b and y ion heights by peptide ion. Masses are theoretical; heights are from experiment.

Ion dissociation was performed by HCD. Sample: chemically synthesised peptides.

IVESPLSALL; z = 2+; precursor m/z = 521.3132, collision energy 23
- 132.102 (67) "y1"
- 213.160 (92) "b2"
- 245.186 (83) "y2"
- 429.234 (22) "b4"
- 613.392 (40) "y6"
- 700.424 (25) "y7"
- 797.440 (100) "b8"
- 829.467 (35) "y8"
- 910.524 (96) "b9"

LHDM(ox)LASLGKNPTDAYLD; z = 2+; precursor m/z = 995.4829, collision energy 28
- 247.129 (12) "y2"
- 251.150 (56) "b2"
- 366.177 (18) "b3"
- 410.192 (6) "y3"
- 513.213 (16) "b4"
- 596.256 (2) "y5"
- 598.808 (4) "b11²⁺"
- 626.297 (28) "b5"
- 647.335 (4) "b12²⁺"
- 697.334 (44) "b6"
- 697.858 (7) "b13²⁺"
- 755.372 (35) "b14²⁺"
- 784.366 (19) "b7"
- 790.891 (55) "b15²⁺"
- 794.357 (35) "y7"
- 872.422 (100) "b16²⁺"
- 897.450 (39) "b8"
- 908.400 (10) "y8"
- 928.964 (62) "b17²⁺"
- 938.941 (11) "y17²⁺"
- 954.471 (16) "b9"
- 1036.495 (5) "y9"
- 1082.566 (13) "b10"
- 1093.516 (28) "y10"
- 1196.609 (23) "b11"
- 1206.600 (7) "y11"
- 1293.632 (19) "y12"
- 1293.662 (19) "b12"
- 1364.669 (11) "y13"
- 1394.710 (5) "b13"
- 1477.753 (5) "y14"
- 1509.737 (7) "b14"
- 1580.774 (5) "b15"
- 1624.789 (5) "y15"
- 1739.816 (7) "y16"

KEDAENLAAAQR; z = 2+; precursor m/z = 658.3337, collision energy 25
- 175.119 (25) "y1"
- 258.145 (21) "b2"
- 303.178 (9) "y2"
- 373.172 (48) "b3"
- 374.215 (28) "y3"
- 444.209 (17) "b4"
- 445.252 (40) "y4"
- 516.289 (67) "y5"
- 573.251 (27) "b5"
- 594.286 (8) "y11²⁺"
- 629.373 (32) "y6"
- 687.294 (10) "b6"
- 743.416 (60) "y7"
- 800.378 (28) "b7"
- 871.416 (17) "b8"
- 872.458 (44) "y8"
- 942.453 (18) "b9"
- 943.496 (59) "y9"
- 1013.490 (12) "b10"
- 1058.522 (100) "y10"
- 1141.548 (14) "b11"
- 1187.565 (100) "y11"

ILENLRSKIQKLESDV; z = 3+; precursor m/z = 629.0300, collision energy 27
- 118.086 (9) "y1"
- 227.175 (23) "b2"
- 233.113 (6) "y2"
- 320.145 (2) "y3"
- 356.218 (3) "b3"
- 370.227 (1) "b6²⁺"
- 409.716 (1) "y7²⁺"
- 449.188 (1) "y4"
- 466.258 (3) "y8²⁺"
- 470.261 (1) "b4"
- 477.790 (5) "b8²⁺"
- 530.306 (1) "y9²⁺"
- 534.332 (6) "b9²⁺"
- 562.272 (1) "y5"
- 583.345 (1) "b5"
- 598.362 (1) "b10²⁺"
- 651.872 (2) "y11²⁺"
- 662.409 (4) "b11²⁺"
- 690.367 (3) "y6"
- 708.414 (3) "y12²⁺"
- 718.951 (4) "b12²⁺"
- 739.446 (1) "b6"
- 765.436 (16) "y13²⁺"
- 783.472 (8) "b13²⁺"
- 818.425 (6) "y7"
- 826.988 (7) "b14²⁺"
- 829.957 (100) "y14²⁺"
- 884.502 (19) "b15²⁺"
- 886.499 (51) "y15²⁺"
- 931.509 (4) "y8"
- 954.573 (3) "b8"
- 1067.657 (1) "b9"

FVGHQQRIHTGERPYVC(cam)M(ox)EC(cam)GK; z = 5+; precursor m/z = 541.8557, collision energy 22
- 147.113 (9) "y1"
- 204.134 (9) "y2"
- 247.144 (100) "b2"
- 364.165 (38) "y3"
- 368.533 (9) "b9³⁺"
- 400.640 (23) "y6²⁺"
- 402.216 (16) "b10³⁺"
- 421.223 (12) "b11³⁺"
- 493.208 (40) "y4"
- 534.895 (30) "y13³⁺"
- 552.297 (59) "b9²⁺"
- 602.976 (20) "b15³⁺"
- 635.999 (45) "b16³⁺"
- 689.343 (51) "b17³⁺"
- 697.342 (11) "b6"
- 751.315 (12) "y12²⁺"
- 800.274 (20) "y6"

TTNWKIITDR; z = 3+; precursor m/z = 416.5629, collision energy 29
- 175.119 (34) "y1"
- 203.103 (16) "b2"
- 290.146 (8) "y2"
- 317.146 (6) "b3"
- 373.232 (8) "y6²⁺"
- 391.194 (74) "y3"
- 466.272 (13) "y7²⁺"
- 504.278 (83) "y4"
- 523.293 (23) "y8²⁺"
- 573.817 (18) "y9²⁺"
- 617.362 (100) "y5"
- 631.320 (3) "b5"
- 744.404 (8) "b6"
- 745.457 (41) "y6"
- 931.536 (3) "y7"

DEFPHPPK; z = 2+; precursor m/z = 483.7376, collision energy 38
- 147.113 (16) "y1"
- 239.642 (2) "y4²⁺"
- 244.166 (29) "y2"
- 245.077 (26) "b2"
- 288.169 (2) "y5²⁺"
- 341.218 (100) "y3"
- 361.703 (1) "y6²⁺"
- 392.145 (2) "b3"
- 478.277 (7) "y4"
- 489.198 (1) "b4"
- 575.330 (8) "y5"
- 626.257 (1) "b5"
- 722.398 (4) "y6"

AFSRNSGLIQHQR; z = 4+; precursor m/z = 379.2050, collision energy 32
- 175.119 (60) "y1"
- 219.113 (4) "b2"
- 220.622 (18) "y3²⁺"
- 303.178 (42) "y2"
- 341.193 (6) "y5²⁺"
- 417.217 (4) "b8²⁺"
- 432.569 (6) "y11³⁺"
- 440.236 (90) "y3"
- 568.295 (100) "y4"
- 576.289 (5) "b5"
- 648.350 (4) "y11²⁺"
- 681.379 (30) "y5"

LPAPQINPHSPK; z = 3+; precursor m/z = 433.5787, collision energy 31
- 147.113 (8) "y1"
- 211.144 (10) "b2"
- 244.166 (12) "y2"
- 282.181 (4) "b3"
- 283.158 (6) "y5²⁺"
- 331.198 (10) "y3"
- 396.722 (1) "y7²⁺"
- 460.751 (4) "y8²⁺"
- 468.257 (16) "y4"
- 507.293 (11) "b5"
- 509.277 (100) "y9²⁺"
- 528.285 (1) "b10²⁺"
- 544.796 (18) "y10²⁺"
- 565.309 (21) "y5"
- 593.322 (12) "y11²⁺"
- 620.377 (3) "b6"
- 679.352 (9) "y6"
- 734.420 (1) "b7"
- 792.436 (12) "y7"
- 920.495 (4) "y8"
- 1017.548 (6) "y9"